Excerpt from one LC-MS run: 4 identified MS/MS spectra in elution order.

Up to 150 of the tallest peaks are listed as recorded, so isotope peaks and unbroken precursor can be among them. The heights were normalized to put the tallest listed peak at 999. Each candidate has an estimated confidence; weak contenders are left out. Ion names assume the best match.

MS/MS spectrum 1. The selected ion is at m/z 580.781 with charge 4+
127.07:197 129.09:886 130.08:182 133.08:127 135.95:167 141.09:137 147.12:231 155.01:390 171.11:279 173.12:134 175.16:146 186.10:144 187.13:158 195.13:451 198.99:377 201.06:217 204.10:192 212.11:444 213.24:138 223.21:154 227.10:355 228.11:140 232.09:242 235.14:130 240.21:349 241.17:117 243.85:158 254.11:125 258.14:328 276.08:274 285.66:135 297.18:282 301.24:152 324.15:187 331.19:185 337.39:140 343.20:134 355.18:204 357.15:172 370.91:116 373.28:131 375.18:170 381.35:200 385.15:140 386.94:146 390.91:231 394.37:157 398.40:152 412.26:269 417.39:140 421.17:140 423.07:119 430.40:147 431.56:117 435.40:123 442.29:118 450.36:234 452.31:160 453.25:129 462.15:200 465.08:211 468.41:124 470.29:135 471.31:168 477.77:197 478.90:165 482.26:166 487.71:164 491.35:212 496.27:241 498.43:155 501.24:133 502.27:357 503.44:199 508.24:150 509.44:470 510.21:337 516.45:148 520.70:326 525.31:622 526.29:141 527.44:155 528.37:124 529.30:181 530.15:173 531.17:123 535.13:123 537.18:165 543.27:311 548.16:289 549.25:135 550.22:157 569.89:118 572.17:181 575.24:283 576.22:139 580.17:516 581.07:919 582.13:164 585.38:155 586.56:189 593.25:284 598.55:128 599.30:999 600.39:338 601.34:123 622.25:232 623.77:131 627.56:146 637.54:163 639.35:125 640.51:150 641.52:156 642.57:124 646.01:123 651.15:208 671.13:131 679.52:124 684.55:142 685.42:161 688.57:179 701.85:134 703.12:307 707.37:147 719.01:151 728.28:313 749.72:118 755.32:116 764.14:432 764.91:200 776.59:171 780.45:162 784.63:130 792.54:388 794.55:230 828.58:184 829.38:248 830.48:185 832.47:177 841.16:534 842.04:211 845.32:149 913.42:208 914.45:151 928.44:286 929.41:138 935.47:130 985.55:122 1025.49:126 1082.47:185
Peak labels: 129.09 -> y1-H2O | 147.12 -> y1 | 258.14 -> b2 | 276.08 -> y2 | 355.18 -> b3-H2O | 502.27 -> y4 | 525.31 -> b5-H2O | 543.27 -> b5 | 599.30 -> y5 | 600.39 -> y5 isotope | 728.28 -> y6 | 764.14 -> y14++ | 792.54 -> y15++ | 841.16 -> y16++ | 913.42 -> y8 | 914.45 -> y8 isotope
Candidate sequences:
1) EKDLGPPGPEDSGKGQEPPEEK [99%]

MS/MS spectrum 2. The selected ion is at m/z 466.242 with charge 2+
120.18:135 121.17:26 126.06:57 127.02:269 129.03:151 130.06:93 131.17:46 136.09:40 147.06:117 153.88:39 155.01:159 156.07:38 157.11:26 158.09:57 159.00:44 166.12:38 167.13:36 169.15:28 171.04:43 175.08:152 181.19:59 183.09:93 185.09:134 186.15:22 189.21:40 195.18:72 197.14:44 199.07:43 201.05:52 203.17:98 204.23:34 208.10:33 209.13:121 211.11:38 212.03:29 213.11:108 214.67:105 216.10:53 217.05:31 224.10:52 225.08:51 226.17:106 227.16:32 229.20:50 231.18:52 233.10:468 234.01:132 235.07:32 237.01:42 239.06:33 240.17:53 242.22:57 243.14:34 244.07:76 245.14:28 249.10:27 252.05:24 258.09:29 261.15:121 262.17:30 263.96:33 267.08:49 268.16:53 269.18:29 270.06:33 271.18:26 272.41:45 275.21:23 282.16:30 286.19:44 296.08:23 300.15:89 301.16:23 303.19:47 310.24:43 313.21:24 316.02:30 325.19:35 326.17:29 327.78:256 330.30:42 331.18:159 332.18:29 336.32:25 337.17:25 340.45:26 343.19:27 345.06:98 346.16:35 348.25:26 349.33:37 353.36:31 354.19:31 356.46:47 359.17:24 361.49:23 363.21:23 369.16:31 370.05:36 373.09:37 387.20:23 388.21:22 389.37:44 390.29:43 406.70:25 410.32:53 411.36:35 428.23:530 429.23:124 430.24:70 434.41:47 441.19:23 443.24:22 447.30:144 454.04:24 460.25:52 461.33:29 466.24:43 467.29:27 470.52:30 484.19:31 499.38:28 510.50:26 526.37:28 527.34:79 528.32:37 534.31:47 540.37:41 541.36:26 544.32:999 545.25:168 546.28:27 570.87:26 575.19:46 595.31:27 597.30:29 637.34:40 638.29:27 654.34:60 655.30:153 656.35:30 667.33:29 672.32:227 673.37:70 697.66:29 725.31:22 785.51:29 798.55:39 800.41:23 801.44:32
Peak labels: 129.03 -> y1-H2O | 147.06 -> y1 | 331.18 -> y3 | 544.32 -> y5 | 545.25 -> y5 isotope | 655.30 -> b6-NH3 or y6-H2O | 672.32 -> b6
Candidate sequences:
1) EEENVAIK [90%]
2) SATDEALPK [5%]
The evidence is split between these peptides.

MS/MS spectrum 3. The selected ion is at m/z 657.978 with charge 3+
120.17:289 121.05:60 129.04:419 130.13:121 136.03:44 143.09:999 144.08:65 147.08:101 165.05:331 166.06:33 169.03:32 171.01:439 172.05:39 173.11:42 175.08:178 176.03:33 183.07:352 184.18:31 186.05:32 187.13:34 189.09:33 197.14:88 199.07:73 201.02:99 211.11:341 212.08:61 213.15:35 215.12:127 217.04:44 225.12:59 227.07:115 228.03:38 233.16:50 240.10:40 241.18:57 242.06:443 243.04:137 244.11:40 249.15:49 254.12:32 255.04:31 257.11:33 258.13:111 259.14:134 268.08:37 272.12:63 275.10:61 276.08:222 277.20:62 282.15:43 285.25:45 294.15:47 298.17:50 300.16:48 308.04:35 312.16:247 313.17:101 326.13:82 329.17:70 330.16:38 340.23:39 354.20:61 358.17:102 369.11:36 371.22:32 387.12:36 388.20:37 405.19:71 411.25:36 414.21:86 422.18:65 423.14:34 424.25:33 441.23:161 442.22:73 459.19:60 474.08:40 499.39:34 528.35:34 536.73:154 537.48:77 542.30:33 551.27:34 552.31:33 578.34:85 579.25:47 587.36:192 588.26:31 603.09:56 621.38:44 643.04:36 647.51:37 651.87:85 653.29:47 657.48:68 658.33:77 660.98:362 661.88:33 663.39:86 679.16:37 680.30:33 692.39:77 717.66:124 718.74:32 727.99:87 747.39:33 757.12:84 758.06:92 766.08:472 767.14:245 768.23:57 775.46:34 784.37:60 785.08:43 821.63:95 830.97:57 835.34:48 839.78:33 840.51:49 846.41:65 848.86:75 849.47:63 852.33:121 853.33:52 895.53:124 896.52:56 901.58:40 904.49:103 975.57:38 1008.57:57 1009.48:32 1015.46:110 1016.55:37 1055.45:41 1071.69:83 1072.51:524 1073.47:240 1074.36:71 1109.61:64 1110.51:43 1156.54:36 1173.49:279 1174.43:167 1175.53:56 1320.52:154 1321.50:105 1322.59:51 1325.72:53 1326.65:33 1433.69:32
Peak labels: 120.17 -> immonium F | 136.03 -> immonium Y | 143.09 -> a2 | 171.01 -> b2 | 175.08 -> y1 | 242.06 -> b3 | 294.15 -> y2-H2O | 312.16 -> y2 | 358.17 -> y8+++ | 414.21 -> a5 | 441.23 -> y3 | 536.73 -> y8++ | 578.34 -> y4 | 587.36 -> y9++ | 660.98 -> y10++ | 692.39 -> y5 | 717.66 -> y11++ | 766.08 -> y12++ | 835.34 -> y6-NH3 | 852.33 -> y6 | 853.33 -> y6 isotope | 1015.46 -> y7 | 1016.55 -> y7 isotope | 1072.51 -> y8 | 1073.47 -> y8 isotope | 1173.49 -> y9 | 1174.43 -> y9 isotope | 1320.52 -> y10 | 1321.50 -> y10 isotope | 1433.69 -> y11
Candidate sequences:
1) GIAAEPLFTGYC(cam)NHEHR [99%]

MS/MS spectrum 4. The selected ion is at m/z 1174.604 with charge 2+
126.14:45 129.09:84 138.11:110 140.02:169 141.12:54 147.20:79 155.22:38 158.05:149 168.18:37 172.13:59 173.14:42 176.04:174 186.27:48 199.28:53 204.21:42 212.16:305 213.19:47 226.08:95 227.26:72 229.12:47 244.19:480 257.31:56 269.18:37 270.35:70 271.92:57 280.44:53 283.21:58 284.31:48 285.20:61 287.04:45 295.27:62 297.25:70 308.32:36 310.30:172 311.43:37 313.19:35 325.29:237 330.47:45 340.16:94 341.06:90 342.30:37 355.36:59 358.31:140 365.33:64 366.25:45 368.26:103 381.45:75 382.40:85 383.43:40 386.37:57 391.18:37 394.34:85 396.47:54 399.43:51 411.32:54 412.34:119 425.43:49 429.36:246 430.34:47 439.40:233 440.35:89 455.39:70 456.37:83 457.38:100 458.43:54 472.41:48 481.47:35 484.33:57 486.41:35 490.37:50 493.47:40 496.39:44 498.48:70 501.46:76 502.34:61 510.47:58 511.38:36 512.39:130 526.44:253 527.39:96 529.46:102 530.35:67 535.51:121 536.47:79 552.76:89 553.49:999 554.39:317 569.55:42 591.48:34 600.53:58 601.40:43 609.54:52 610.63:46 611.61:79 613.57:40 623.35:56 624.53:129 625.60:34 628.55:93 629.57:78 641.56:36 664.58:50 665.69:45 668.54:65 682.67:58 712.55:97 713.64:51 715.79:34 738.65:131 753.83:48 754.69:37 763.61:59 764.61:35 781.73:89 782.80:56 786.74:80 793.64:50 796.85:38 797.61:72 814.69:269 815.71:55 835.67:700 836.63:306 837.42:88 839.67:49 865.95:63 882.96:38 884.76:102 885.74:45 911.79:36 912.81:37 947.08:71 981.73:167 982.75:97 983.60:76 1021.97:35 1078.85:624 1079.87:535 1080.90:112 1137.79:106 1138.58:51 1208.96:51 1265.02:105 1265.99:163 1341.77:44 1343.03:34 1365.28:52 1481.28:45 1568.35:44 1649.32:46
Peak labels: 147.20 -> y1 | 155.22 -> b2-H2O | 226.08 -> b3-H2O or y2-H2O | 244.19 -> b3 or y2 | 283.21 -> b4-H2O | 340.16 -> b5-H2O | 358.31 -> b5 | 429.36 -> a6 | 439.40 -> b6-H2O or y4-NH3 | 456.37 -> y4 | 457.38 -> b6 | 526.44 -> a7 | 535.51 -> y5-H2O | 553.49 -> y5 | 624.53 -> y6 | 625.60 -> y6 isotope | 668.54 -> b8 | 763.61 -> b9-H2O | 781.73 -> b9 | 782.80 -> b9 isotope | 884.76 -> y8 | 885.74 -> y8 isotope | 981.73 -> y9 | 982.75 -> y9 isotope | 1078.85 -> y10 | 1079.87 -> y10 isotope
Candidate sequences:
1) ATAGGVPNIGFVGEPPPYAPPDPK [99%]

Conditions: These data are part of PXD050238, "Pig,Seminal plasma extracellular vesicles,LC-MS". Species of origin: Sus scrofa domesticus. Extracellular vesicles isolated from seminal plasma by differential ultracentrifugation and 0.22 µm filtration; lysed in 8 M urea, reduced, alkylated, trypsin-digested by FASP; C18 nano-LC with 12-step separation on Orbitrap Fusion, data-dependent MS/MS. Recorded for this sample: strain: Yorkshire; material: seminal plasma extracellular vesicles; extract: ultracentrifugation-isolated vesicles, urea lysis, FASP trypsin digest. Proteins were digested with trypsin. Note that the data were acquired on Orbitrap Fusion with HCD fragmentation. Fragment masses are of low resolution, good to about 0.5 m/z.